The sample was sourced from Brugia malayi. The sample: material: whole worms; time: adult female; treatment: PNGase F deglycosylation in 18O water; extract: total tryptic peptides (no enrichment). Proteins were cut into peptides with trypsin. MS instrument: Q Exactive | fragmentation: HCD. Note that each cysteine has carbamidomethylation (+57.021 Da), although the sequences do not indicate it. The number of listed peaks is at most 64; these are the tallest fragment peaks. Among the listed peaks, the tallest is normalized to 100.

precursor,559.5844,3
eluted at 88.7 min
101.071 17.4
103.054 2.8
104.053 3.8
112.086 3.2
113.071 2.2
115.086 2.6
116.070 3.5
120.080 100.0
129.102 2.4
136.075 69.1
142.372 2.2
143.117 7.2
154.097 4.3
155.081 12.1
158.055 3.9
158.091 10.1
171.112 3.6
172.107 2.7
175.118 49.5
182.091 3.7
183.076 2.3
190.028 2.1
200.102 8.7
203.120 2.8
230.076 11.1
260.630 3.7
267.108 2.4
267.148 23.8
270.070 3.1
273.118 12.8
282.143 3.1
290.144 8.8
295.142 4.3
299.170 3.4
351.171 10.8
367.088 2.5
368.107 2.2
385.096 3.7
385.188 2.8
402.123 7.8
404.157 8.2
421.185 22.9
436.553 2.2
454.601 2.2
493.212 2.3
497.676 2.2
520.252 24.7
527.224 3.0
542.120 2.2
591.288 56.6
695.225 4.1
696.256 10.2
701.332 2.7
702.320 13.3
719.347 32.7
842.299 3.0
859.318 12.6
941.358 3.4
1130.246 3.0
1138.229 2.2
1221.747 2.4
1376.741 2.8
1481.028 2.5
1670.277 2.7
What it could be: {"FFNDGDYVQAVMDR": 0.99}
Elemental formula: C74H105N19O24S
Calculated monoisotopic mass: 1675.7301 Da
Mass error: +0.8 ppm
Explained intensity: 85%
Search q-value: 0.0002
Protein: Alpha-1,4 glucan phosphorylase (bma-pygl-1, A0A0K0JKZ9)
Species: Brugia malayi
Precursor neutral mass: 1675.731 Da
Ions assigned: 101.071 -> imm. Q, 104.053 -> imm. M, 112.086 -> imm. R-NH3, 120.080 -> imm. F, 136.075 -> imm. Y, 143.117 -> internal-AV-CO, 158.091 -> y1-NH3, 171.112 -> internal-AV, 172.107 -> internal-QA-CO, 175.118 -> y1, 200.102 -> internal-QA, 230.076 -> internal-ND, 260.630 -> y4^2, 267.148 -> a2, 273.118 -> y2-NH3, 290.144 -> y2, 295.142 -> b2, 299.170 -> internal-VQA, 351.171 -> y6-H2O^2, 402.123 -> internal-NDGD, 404.157 -> y3-NH3, 421.185 -> y3, 520.252 -> y4, 591.288 -> y5, 696.256 -> b6, 701.332 -> y6-H2O, 702.320 -> y6-NH3, 719.347 -> y6, 842.299 -> b7-NH3, 859.318 -> b7, 941.358 -> b8-NH3